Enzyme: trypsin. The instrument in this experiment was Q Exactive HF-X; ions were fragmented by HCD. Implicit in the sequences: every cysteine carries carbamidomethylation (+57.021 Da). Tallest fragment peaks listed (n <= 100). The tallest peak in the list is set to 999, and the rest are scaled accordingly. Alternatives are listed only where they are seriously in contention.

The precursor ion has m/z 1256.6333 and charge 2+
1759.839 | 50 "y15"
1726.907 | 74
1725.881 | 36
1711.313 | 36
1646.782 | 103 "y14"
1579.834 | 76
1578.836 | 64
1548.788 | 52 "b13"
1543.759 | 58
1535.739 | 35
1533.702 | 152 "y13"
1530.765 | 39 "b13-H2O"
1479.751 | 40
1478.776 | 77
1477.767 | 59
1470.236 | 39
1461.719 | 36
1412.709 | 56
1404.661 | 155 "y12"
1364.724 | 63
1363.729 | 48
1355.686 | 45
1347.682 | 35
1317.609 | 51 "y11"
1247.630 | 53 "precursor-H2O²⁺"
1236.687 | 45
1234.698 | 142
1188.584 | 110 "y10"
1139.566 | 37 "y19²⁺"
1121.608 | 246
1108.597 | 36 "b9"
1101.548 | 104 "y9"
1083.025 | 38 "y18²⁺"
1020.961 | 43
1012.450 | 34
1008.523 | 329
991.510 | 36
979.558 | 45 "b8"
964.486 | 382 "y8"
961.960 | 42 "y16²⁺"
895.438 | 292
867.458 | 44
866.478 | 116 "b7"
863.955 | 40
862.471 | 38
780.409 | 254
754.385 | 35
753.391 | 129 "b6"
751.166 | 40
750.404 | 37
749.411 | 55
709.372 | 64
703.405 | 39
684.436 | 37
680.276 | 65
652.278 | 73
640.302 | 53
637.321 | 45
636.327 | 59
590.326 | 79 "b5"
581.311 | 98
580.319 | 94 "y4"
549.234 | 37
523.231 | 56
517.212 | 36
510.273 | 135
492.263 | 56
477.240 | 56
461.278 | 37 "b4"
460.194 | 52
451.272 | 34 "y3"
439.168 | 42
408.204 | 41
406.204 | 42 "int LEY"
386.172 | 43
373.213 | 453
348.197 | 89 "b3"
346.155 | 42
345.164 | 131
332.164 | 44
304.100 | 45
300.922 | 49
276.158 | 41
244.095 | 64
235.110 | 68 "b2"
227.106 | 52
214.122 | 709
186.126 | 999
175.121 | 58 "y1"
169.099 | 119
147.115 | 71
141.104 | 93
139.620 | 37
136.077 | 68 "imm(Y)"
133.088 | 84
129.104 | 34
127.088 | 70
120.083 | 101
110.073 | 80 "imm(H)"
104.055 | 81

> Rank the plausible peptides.
YAILEYLIESESHPTADEIYR
Posterior probability: 0.99
Also possible: none
Likely also present: NVMDGYFDNSGYHLNVNVFTNELLLDAQAHPEK (3+, m/z 1255.61): y1 147.115, b2 214.122, y2 276.158, b3 345.164, y3 373.213, b4 460.194, y4 510.273, b5 517.212, y5 581.311, b6 680.276, y6 709.372, y7 780.409, y8 895.438, y9 1008.523, y10 1121.608, y11 1234.698, y14 1578.836